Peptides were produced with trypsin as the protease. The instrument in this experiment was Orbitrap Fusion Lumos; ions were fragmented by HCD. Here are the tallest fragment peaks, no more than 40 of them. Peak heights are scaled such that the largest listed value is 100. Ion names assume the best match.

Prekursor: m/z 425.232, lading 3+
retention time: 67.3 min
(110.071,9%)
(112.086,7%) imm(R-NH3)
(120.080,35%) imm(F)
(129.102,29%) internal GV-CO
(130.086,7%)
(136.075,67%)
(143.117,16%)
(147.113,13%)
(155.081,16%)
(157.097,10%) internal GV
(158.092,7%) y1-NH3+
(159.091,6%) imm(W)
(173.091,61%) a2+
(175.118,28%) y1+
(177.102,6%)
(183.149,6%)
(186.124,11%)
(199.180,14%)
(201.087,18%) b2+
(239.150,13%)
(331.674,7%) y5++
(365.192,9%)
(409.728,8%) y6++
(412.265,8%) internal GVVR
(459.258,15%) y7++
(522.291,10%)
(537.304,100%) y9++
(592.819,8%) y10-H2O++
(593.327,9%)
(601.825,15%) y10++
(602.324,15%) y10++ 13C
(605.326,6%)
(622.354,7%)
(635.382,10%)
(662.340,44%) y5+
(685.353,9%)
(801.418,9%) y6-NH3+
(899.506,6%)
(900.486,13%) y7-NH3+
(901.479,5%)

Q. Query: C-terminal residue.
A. R, that is, arginine.

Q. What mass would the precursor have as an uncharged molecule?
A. 1272.674 Da, found by subtracting 1.00728 from the m/z and multiplying the difference by 3.

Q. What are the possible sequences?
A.
1. AEGVVRPWFGR: 99%

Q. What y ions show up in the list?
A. y1, y5, y6, y7, y9 and y10.

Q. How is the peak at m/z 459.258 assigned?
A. That peak, m/z 459.258, is y7++: the last 7 residues (VRPWFGR), charge 2+.

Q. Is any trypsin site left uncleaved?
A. None were missed.